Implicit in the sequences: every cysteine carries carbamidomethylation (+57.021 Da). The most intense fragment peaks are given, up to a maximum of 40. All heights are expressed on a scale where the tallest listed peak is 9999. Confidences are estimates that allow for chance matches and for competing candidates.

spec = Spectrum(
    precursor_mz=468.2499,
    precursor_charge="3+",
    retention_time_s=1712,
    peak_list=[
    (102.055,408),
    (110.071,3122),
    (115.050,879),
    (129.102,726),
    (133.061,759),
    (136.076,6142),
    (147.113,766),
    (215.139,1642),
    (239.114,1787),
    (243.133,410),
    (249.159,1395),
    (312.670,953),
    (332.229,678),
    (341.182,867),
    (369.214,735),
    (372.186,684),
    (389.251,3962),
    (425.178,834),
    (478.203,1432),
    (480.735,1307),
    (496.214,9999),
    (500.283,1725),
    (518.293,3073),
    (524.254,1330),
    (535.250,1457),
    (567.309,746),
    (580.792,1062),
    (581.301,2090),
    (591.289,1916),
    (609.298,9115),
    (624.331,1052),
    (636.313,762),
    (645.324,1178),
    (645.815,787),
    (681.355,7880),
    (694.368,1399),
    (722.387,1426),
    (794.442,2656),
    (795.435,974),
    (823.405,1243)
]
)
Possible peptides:
1. HTEGAILYEK(+114.04)K	98%
Modified residues: a diglycine remnant of ubiquitin on K10
Formula: C62H99N17O20
Mass error: +1.9 ppm
Intensity explained: 78%
Cleavages seen: 8 of 10
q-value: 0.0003
Assignments: imm. E 102.055, imm. H 110.071, y1-H2O 129.102, imm. Y 136.076, y1 147.113, b2 239.114, y4++ 341.182, internal EK(+114.04) 372.186, y2 389.251, b4 425.178, b5-H2O 478.203, b5 496.214, y3-H2O 500.283, y3 518.293, internal YEK(+114.04) 535.250, a6 581.301, b6-H2O 591.289, b6 609.298, y10-H2O++ 624.331, y4 681.355, b7 722.387, y5 794.442

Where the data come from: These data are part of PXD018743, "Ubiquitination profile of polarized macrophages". Taxon: Mus musculus. Urea lysis, DTT reduction, iodoacetamide alkylation, trypsin digestion, C18 desalting, K-ε-GG antibody enrichment (PTMScan); nanoLC on 30 cm C18 column, Q Exactive Plus data-dependent top 10, positive mode. Recorded for this sample: material: macrophages; treatment: vehicle (PBS); extract: K-ε-GG ubiquitin remnant peptide enrichment. Protease: trypsin. Fragmentation = HCD.